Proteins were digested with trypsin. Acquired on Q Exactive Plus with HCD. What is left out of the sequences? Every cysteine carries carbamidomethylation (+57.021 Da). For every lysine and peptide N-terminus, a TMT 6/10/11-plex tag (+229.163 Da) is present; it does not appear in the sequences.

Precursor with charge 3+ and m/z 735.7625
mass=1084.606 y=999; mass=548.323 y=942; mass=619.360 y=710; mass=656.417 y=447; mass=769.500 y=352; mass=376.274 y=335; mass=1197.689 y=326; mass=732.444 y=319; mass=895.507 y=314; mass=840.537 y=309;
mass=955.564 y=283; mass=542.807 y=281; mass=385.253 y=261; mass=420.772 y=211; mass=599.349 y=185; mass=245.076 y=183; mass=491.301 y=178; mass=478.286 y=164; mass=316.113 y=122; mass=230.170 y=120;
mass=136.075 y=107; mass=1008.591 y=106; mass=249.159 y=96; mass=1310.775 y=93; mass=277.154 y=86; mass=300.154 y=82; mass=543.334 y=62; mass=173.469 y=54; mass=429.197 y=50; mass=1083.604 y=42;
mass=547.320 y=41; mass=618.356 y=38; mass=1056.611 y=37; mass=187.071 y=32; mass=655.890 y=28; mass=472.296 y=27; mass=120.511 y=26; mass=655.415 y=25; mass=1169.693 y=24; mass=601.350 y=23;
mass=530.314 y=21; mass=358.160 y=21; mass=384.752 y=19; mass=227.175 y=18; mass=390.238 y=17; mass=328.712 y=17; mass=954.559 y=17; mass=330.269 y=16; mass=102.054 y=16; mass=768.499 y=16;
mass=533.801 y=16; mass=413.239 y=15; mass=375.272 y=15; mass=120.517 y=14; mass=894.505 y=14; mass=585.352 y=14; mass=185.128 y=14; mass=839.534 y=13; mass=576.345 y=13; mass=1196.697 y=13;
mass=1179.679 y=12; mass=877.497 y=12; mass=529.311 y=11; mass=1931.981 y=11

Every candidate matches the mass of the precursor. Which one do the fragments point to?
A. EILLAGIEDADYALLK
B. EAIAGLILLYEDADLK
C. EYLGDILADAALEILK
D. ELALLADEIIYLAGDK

Answer: D

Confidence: 99%
Labelled peaks:
immonium E	102.054
immonium Y	136.075
internal LA	185.128
internal AD	187.071
internal LL	227.175
tag ion	230.170
internal DE	245.076
internal IY-CO	249.159
internal IY	277.154
internal LAD	300.154
internal ADE	316.113
internal DEI	358.160
y1	376.274
internal IIY	390.238
internal LLAD	413.239
internal LADE	429.197
b2	472.296
y2	491.301
y3-H2O	530.314
b3	543.334
y3	548.323
y4-H2O	601.350
y4	619.360
b4	656.417
y5	732.444
b5	769.500
b6	840.537
y6-H2O	877.497
y6	895.507
b7	955.564
y7	1008.591
a8	1056.611
b8	1084.606
a9	1169.693
b9-H2O	1179.679
b9	1197.689
b10	1310.775